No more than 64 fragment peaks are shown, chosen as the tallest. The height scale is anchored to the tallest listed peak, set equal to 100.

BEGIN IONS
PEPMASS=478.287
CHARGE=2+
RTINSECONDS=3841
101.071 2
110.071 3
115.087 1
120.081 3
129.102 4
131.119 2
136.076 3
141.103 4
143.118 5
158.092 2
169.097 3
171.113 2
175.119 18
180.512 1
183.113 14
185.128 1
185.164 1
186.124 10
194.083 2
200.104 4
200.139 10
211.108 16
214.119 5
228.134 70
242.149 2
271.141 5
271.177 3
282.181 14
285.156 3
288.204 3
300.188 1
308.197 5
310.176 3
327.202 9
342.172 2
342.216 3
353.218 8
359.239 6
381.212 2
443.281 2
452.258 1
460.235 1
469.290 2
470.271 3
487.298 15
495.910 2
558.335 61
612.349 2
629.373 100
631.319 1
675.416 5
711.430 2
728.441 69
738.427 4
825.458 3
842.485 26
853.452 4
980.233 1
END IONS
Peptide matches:
  LNVAAQAIR, probability 99%
PTMs: none | Molecular formula: C41H74N14O12 | Calculated mass: 954.5611 Da | Share of listed intensity explained: 83% | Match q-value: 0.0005 | Protein: ATP synthase subunit epsilon, mitochondrial (ATP15, P21306) | Position in protein: 15-23 | Observed mass: 954.559 Da | Termini: one end was not made by the enzyme | Residues the ladder does not order: none
Assigned peaks:
- 101.07: imm. Q
- 143.12: int(VA-CO)
- 158.09: y1-NH3
- 171.11: int(VA)
- 175.12: y1
- 185.13: int(AI)
- 186.12: int(NV-CO)
- 200.10: int(AQ)
- 200.14: a2
- 211.11: b2-NH3
- 214.12: int(NV)
- 228.13: b2
- 242.15: int(VAA)
- 271.14: int(AAQ)
- 271.18: y2-NH3
- 285.16: int(NVA)
- 288.20: y2
- 310.18: b3-NH3
- 327.20: b3
- 342.22: y3-NH3
- 359.24: y3
- 381.21: b4-NH3
- 469.29: y4-H2O
- 470.27: y4-NH3
- 487.30: y4
- 558.34: y5
- 612.35: y6-NH3
- 629.37: y6
- 728.44: y7
- 825.46: y8-NH3
- 842.49: y8

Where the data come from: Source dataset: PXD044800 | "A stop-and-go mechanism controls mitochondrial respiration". The origin of the sample is Saccharomyces cerevisiae. Sample details: material: mitochondria. enzyme=trypsin. Instrument used: Orbitrap Exploris 480.